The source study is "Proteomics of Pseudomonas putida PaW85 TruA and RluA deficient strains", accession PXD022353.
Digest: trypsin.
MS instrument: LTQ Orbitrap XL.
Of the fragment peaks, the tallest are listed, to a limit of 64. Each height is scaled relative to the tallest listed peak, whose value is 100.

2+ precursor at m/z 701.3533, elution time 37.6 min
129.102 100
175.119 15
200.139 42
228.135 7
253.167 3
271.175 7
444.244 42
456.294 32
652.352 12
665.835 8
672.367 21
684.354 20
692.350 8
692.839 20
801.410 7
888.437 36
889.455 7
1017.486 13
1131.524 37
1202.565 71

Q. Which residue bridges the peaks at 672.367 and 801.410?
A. Gap 129.043: glutamate (E), residue mass 129.043.

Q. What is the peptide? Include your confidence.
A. AKANESESEPLAR
How sure: high

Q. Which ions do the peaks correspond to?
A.
* 1202.57 = y11
* 200.14 = b2
* 1131.52 = y10
* 888.44 = y8
* 456.29 = y4
* 672.37 = y6
* 692.84 = parent-NH3 2+
* 175.12 = y1
* 1017.49 = y9
* 665.84 = y12 2+
* 692.35 = parent-H2O 2+
* 271.18 = b3
* 801.41 = y7
* 253.17 = b3-H2O

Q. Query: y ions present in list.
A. y1, y4, y6, y7, y8, y9, y10, y11 and y12.